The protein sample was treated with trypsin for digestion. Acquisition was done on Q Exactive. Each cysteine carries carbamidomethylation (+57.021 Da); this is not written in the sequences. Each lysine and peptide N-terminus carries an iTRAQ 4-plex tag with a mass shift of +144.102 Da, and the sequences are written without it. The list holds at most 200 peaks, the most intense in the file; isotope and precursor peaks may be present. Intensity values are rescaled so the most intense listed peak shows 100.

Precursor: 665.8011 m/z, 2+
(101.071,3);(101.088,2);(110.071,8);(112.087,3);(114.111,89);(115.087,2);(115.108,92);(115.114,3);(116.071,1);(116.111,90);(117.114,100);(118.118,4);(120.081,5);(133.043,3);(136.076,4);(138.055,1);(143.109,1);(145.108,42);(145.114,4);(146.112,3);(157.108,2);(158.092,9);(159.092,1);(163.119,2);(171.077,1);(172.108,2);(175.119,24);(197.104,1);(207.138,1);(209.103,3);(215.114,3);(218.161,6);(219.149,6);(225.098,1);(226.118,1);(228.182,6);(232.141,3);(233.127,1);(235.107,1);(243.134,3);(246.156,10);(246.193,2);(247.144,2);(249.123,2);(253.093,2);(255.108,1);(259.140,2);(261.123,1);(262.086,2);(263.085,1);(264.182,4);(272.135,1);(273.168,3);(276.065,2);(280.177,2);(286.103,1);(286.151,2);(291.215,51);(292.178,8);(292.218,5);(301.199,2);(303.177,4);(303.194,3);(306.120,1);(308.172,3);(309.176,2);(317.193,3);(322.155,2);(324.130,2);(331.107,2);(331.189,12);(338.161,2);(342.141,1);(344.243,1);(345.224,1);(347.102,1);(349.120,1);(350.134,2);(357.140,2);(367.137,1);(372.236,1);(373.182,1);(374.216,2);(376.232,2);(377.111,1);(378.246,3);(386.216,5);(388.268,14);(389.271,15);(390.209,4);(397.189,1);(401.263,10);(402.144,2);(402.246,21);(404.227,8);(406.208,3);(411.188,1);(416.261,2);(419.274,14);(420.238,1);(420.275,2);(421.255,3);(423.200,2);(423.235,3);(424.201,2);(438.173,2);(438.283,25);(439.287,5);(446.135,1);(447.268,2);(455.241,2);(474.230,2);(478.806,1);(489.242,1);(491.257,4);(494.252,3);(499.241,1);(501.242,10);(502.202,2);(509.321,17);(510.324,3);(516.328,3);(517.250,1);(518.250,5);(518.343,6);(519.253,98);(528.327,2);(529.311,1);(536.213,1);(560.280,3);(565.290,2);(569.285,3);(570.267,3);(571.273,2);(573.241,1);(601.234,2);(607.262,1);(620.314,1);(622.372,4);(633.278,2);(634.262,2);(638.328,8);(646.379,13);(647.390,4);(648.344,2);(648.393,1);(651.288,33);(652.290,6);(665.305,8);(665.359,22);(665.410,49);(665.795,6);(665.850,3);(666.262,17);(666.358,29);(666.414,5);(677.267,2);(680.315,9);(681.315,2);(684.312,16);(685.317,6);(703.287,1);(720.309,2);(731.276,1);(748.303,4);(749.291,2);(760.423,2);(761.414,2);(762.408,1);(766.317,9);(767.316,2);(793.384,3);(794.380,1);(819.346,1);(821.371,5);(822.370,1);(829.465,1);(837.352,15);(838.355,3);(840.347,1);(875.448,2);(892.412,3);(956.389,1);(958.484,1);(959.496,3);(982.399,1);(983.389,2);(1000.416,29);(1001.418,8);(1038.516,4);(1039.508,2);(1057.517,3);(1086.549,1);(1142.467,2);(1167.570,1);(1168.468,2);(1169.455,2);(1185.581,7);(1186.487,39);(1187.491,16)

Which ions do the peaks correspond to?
[(112.087, "imm. R-NH3"), (114.111, "tag reporter"), (115.108, "tag reporter"), (115.114, "tag reporter"), (116.111, "tag reporter"), (117.114, "tag reporter"), (118.118, "tag reporter isotope"), (133.043, "imm. C(cam)"), (136.076, "imm. Y"), (145.108, "cleaved tag"), (146.112, "cleaved tag isotope"), (157.108, "y1-H2O"), (158.092, "y1-NH3"), (159.092, "imm. W"), (175.119, "y1"), (215.114, "y2-NH3"), (232.141, "y2"), (286.151, "y3-NH3"), (303.177, "y3"), (303.194, "a1"), (331.107, "internal-CTS-H2O"), (331.189, "b1"), (347.102, "internal-ADC"), (349.120, "internal-CTS"), (350.134, "internal-YAD"), (373.182, "y4-NH3"), (377.111, "internal-DCT"), (390.209, "y4"), (474.230, "y5-NH3"), (491.257, "y5"), (494.252, "b2"), (565.290, "b3"), (633.278, "y6-H2O"), (634.262, "y6-NH3"), (651.288, "y6"), (652.290, "y6 isotope"), (680.315, "b4"), (681.315, "b4 isotope"), (748.303, "y7-H2O"), (749.291, "y7-NH3"), (766.317, "y7"), (767.316, "y7 isotope"), (819.346, "y8-H2O"), (837.352, "y8"), (838.355, "y8 isotope"), (840.347, "b5"), (982.399, "y9-H2O"), (983.389, "y9-NH3"), (1000.416, "y9"), (1001.418, "y9 isotope")]

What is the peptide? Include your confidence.
WYADCTSAGR (almost certain)